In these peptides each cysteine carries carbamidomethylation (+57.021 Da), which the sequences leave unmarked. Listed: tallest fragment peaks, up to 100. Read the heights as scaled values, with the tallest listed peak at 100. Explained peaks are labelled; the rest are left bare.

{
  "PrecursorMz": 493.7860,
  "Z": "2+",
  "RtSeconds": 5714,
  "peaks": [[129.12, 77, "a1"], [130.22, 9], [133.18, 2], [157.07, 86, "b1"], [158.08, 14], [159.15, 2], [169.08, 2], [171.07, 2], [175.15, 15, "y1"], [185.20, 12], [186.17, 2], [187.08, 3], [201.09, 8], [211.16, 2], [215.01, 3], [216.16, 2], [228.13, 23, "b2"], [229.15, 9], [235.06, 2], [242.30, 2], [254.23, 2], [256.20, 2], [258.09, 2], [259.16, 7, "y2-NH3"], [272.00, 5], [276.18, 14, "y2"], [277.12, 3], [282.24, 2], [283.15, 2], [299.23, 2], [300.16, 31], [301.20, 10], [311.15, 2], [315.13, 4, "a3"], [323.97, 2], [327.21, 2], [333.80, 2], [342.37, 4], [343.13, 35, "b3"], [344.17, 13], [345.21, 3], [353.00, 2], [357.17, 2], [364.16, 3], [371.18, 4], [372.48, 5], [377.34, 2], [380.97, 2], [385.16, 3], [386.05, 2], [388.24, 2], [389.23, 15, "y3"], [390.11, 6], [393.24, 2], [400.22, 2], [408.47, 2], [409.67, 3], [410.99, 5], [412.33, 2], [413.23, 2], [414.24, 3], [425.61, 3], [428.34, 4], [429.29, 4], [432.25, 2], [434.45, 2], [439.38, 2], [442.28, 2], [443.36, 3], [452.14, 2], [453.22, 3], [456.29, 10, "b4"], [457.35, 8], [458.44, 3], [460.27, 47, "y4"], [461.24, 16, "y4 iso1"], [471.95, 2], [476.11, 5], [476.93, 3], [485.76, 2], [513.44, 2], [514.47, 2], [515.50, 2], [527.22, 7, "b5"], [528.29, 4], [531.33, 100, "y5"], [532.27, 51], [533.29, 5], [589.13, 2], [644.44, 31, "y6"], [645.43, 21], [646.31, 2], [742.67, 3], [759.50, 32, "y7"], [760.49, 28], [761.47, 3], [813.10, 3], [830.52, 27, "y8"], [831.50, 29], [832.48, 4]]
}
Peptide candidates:
* [+43.0058]-LADIAALTR (prob. 0.90)
Modified residues: carbamylation on the N-terminus; Molecular formula: C42H75N13O14; Theoretical neutral mass: 985.5556 Da; Precursor mass error: +1.8 ppm; Matched intensity: 56%; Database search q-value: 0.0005; Protein match: UDP-N-acetylglucosamine 1-carboxyvinyltransferase (murA, A9W480); Position in protein: 47-55; Stretches of unproven order: none

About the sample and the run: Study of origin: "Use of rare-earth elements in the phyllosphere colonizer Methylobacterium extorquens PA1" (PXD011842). Organism(s): Methylorubrum extorquens PA1. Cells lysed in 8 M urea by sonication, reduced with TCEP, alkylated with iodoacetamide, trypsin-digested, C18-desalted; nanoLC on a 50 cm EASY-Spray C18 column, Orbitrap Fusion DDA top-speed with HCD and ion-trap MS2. Conditions of this sample: strain: PA1; material: bacterial cells. Cleavage enzyme: trypsin. Instrument and fragmentation method: Orbitrap Fusion, HCD. The fragment scans are low resolution (about ±0.5 m/z).